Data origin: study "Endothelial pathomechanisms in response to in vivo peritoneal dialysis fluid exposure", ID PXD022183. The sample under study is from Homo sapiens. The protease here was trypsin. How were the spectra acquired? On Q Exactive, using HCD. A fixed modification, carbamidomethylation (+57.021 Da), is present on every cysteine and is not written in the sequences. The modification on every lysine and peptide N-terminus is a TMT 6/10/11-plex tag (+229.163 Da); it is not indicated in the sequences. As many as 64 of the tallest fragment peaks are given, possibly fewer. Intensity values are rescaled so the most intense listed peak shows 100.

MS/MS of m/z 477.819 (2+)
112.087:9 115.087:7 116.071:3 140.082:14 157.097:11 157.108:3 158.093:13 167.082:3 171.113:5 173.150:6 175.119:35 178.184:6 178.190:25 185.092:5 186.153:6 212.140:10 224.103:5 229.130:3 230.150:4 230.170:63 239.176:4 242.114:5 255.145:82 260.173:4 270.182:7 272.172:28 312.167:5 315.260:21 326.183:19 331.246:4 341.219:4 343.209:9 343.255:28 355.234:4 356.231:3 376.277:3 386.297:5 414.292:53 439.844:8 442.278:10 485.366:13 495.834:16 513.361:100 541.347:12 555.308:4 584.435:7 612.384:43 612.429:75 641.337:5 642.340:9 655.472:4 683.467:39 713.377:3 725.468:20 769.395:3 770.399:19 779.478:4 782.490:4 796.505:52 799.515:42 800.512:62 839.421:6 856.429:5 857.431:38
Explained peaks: y1 +R = 175.119, y2 +P = 272.172, y3 +A = 343.209, y4 +V = 442.278, y5 +V = 541.347, y6 +A = 612.384, b1 +L = 343.255, b2 +A = 414.292, b3 +V = 513.361, b4 +V = 612.429, b5 +A = 683.467, y1-H2O = 157.108, y1-NH3 = 158.093, y2-NH3 = 255.145, y3-NH3 = 326.183, a1 = 315.260, a2 = 386.297, a3 = 485.366, a4 = 584.435, a5 = 655.472, int(AV) = 171.113, int(AVV) = 270.182, int(AVVA) = 341.219, imm R-NH3 = 112.087, intact tag = 230.170
Proposed sequence: LAVVAPR
Posterior probability: 99%
PTMs: only the fixed ones
Chemical formula: C41[13C]4H80N11[15N]O10
Calculated mass: 953.6225 Da
From protein: Unconventional myosin-Ic (MYO1C, O00159)
Residues: 1053-1059
Protein's organism: Homo sapiens
Neutral mass: 953.623 Da
Residues whose order the peaks leave open: none